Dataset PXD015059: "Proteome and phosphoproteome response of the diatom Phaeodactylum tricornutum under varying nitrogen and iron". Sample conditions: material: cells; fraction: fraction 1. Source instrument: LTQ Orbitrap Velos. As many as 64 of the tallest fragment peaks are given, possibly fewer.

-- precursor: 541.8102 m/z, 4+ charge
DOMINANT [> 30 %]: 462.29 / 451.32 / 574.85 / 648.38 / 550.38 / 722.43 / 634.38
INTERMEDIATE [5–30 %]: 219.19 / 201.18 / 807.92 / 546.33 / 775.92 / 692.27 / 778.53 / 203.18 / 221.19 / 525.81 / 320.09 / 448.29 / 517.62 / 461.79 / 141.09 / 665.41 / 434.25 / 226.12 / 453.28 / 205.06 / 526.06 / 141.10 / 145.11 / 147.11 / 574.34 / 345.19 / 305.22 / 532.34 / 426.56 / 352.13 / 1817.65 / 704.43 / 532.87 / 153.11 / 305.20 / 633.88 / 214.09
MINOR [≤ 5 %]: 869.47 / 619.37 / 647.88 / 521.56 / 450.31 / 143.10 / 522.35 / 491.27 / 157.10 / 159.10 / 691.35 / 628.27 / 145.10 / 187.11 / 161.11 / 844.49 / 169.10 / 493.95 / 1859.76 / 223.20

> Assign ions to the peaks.
ion	m/z
b_3^2	462.29
y_1	451.32
b_6^2	574.85
b_7^2	648.38
y_2	550.38
y_4	722.43
b_10^2	807.92
b_5^2	546.33
precursor-CH4SO^4	525.81
internal M(+15.99)GD	320.09
y_3	665.41
b_1	434.25
internal PAG	226.12
b_3-H2O^2	453.28
internal M(+15.99)G	205.06
precursor-CH4SO^4 iso1	526.06
internal PA-CO	141.10
intact tag	305.22
internal GFM(+15.99)	352.13
y_4-H2O	704.43
y_5	869.47
b_2	491.27
internal PA	169.10

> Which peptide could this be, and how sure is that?
* (+304.21)-EGK(+304.21)PAGFM(+15.99)GDVK(+304.21) (99%)

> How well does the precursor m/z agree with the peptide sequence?
The error is -0.4 ppm, given a calculated m/z of 541.8104.